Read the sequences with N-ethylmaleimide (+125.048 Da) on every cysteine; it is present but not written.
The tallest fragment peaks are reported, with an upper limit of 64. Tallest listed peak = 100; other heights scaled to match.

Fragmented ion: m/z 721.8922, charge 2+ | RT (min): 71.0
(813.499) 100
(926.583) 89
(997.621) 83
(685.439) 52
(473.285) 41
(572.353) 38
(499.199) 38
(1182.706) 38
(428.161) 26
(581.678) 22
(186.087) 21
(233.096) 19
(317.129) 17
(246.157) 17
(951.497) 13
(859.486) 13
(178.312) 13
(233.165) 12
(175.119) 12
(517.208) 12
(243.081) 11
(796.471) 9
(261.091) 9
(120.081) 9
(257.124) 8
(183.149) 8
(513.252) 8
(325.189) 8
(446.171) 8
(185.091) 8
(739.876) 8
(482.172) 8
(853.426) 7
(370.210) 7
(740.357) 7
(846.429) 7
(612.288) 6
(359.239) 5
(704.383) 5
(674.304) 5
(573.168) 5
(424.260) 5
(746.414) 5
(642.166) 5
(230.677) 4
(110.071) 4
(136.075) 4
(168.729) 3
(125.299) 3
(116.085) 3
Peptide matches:
  EMGQALQLVNIAR (firm, 99%)
Molecular formula: C61H107N19O19S; Mass error: -0.9 ppm; Backbone bonds with an ion: 10 of 12; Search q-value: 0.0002; Neutral mass: 1441.770 Da
What each peak is: 175.12 (y1), 186.09 (internal GQ), 233.10 (a2), 243.08 (b2-H2O), 246.16 (y2), 257.12 (internal GQA), 261.09 (b2), 317.13 (internal MGQ), 359.24 (y3), 370.21 (internal GQAL), 428.16 (b4-H2O), 446.17 (b4), 473.29 (y4), 499.20 (b5-H2O), 517.21 (b5), 572.35 (y5), 612.29 (b6-H2O), 685.44 (y6), 796.47 (y7-NH3), 813.50 (y7), 853.43 (b8-H2O), 926.58 (y8), 997.62 (y9), 1182.71 (y11)

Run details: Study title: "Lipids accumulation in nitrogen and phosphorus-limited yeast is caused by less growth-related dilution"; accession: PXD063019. The study covers Yarrowia lipolytica and Rhodotorula toruloides. Experimental condition: strain: IFO0880; material: cells; method: label-free data-dependent acquisition, Orbitrap Fusion Lumos. Proteins were proteolysed with trypsin. Precursor fragmentation: HCD.